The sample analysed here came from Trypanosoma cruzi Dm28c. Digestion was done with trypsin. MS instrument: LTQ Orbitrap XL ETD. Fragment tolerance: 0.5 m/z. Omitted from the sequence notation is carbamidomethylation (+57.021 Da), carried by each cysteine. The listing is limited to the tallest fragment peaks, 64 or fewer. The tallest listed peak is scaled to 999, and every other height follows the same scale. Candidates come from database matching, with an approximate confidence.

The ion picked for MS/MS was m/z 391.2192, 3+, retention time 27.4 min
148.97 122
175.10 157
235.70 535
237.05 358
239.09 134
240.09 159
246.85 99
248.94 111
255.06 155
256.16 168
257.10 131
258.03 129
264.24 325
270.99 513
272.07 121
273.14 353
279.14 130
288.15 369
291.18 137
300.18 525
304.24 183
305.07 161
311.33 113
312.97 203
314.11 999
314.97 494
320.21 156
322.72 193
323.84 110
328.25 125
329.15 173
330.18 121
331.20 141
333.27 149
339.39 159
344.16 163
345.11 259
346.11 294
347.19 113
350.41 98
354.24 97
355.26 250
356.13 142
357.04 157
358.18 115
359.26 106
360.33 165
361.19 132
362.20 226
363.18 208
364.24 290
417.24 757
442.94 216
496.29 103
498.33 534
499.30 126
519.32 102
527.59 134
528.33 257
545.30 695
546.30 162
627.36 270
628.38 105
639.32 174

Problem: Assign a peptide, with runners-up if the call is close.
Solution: VRELEQELR (confident, 99%)

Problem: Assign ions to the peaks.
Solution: 175.10 -> y1; 256.16 -> b2; 273.14 -> y4 2+; 288.15 -> y2; 314.11 -> b5 2+; 417.24 -> y3; 442.94 -> b7 2+; 498.33 -> b4; 545.30 -> y4; 546.30 -> y4 13C; 627.36 -> b5; 628.38 -> b5 13C